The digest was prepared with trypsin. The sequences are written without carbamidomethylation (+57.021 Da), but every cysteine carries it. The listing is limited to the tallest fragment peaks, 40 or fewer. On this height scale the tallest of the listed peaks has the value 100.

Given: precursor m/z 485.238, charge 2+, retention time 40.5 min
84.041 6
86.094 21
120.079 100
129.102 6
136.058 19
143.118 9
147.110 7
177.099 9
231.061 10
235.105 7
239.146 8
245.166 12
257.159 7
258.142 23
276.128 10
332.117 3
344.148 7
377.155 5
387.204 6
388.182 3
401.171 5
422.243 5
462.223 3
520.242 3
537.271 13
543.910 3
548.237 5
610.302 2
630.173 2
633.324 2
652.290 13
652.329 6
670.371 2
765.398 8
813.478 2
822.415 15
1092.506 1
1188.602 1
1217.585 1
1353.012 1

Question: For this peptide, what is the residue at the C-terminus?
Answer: Lysine, K.

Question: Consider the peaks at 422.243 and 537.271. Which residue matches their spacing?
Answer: The gap comes to 115.028. The residue that fits is aspartate (D), residue mass 115.027.

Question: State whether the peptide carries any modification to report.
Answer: No, none.

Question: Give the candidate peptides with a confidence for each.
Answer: FGIDDFQK
Confidence: 0.99

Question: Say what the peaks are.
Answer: imm L/I 86.094 | imm F 120.079 | y1-H2O 129.102 | y1 147.110 | a2 177.099 | int. DD 231.061 | y2-H2O 257.159 | y2-NH3 258.142 | int. IDD 344.148 | int. GIDD 401.171 | y3 422.243 | y4-NH3 520.242 | y4 537.271 | b5 548.237 | y5 652.290 | y6 765.398 | y7 822.415

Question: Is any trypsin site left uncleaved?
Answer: It has none.

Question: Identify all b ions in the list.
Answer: b5.

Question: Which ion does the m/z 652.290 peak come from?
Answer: At m/z 652.290: y5, corresponding to the last 5 residues (DDFQK), charge 1+.

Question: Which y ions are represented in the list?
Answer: y1, y3, y4, y5, y6 and y7.